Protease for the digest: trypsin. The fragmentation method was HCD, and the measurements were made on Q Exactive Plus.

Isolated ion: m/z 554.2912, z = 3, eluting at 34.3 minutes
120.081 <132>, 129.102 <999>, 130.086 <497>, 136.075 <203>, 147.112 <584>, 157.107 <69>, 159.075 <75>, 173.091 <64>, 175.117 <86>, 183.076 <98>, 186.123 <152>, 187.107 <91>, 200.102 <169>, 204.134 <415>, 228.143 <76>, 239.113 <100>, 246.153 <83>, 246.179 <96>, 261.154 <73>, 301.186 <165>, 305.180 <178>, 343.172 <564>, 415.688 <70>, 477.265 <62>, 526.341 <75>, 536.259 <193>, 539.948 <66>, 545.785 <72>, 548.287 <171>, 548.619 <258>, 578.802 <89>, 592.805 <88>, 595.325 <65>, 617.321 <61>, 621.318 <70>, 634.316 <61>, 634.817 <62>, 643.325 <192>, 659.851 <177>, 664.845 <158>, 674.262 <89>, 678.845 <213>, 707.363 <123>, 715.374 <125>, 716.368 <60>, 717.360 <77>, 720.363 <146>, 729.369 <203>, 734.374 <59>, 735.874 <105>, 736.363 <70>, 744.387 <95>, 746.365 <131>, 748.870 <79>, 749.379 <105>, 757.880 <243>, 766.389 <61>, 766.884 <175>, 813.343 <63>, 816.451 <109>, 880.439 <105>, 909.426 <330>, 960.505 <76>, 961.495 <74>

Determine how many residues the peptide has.
A total of 15 residues.

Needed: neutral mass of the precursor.
By the relation M = (m/z − 1.00728) × 3, M is 1659.852 Da.

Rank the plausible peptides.
RADESDRIQITATGK [99%]

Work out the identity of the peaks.
y1 147.11; y2 204.13; y3 305.18; y5 477.27; y11 2+ 595.33; y12 2+ 659.85; y13 2+ 717.36; b2 228.14; b3 343.17; b7 2+ 415.69; b9 2+ 536.26; b10 2+ 592.81; b11 2+ 643.33; b12 2+ 678.85; b13 2+ 729.37; b14 2+ 757.88; y1-H2O 129.10; y1-NH3 130.09; y2-H2O 186.12; y2-NH3 187.11; b7-NH3 813.34; b11-H2O 2+ 634.32; b11-NH3 2+ 634.82; b13-H2O 2+ 720.36; b14-H2O 2+ 748.87; precursor-H2O 3+ 548.29; precursor-NH3 3+ 548.62; TG internal 159.08; TA internal 173.09; b14-H2O 2+ iso1 749.38

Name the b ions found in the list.
b2, b3, b7, b9, b10, b11, b12, b13 and b14.

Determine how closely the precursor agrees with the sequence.
Theoretical m/z = 554.2919, thus error = -1.3 ppm.

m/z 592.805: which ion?
mz=592.805; ion=b10 2+; description=the first 10 residues (RADESDRIQI), charge 2+